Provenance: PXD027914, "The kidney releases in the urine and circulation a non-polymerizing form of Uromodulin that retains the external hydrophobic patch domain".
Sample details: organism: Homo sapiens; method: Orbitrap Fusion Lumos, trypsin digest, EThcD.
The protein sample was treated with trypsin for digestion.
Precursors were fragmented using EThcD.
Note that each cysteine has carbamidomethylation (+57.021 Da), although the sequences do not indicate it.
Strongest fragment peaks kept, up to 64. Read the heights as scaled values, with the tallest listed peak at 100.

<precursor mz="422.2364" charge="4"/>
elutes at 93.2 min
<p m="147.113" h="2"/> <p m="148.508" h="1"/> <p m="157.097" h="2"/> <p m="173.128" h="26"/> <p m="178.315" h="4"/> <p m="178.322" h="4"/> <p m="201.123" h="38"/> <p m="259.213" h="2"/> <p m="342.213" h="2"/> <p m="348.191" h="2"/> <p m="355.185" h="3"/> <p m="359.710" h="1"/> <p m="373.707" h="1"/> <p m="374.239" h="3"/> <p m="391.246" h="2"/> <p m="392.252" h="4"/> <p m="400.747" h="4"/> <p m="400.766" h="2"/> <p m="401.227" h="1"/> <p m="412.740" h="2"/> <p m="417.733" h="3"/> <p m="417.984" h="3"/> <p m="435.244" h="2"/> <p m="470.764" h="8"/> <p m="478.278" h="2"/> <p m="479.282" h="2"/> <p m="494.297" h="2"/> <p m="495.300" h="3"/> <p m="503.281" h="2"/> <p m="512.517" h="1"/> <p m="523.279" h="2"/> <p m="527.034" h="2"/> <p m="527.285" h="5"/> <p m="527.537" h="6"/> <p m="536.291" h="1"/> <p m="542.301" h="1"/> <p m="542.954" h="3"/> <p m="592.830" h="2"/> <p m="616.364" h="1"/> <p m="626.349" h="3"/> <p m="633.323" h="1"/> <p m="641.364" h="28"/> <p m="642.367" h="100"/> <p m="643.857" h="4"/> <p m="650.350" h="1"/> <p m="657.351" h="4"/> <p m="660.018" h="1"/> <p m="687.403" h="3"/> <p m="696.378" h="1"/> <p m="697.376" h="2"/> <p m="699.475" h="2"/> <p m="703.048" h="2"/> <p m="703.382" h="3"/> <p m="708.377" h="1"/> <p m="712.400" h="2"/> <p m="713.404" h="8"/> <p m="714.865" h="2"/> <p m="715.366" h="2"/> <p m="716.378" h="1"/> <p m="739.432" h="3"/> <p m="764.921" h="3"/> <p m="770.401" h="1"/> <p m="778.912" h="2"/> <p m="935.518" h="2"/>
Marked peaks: {"470.764": "y8++", "657.351": "z11++", "643.857": "c11++", "764.921": "c13++", "374.239": "c3+", "715.366": "z12++ M+1", "592.830": "z10++", "935.518": "c8+", "259.213": "c2+", "714.865": "z12++", "435.244": "y7++", "778.912": "z13++", "503.281": "c4+", "650.350": "c5+", "373.707": "b6++", "536.291": "y4-H2O+", "633.323": "b5+", "401.227": "z3+", "708.377": "c12++"}
Putative peptide: LKDEFLATLTHELR
Probability correct: 99%
Lower-ranked matches: -
Chemical formula: C76H124N20O23
Monoisotopic mass: 1684.9148 Da
Bonds covered: 11 of 13
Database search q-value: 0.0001
Precursor neutral mass: 1684.916 Da
Residues whose order the peaks leave open: L9-H11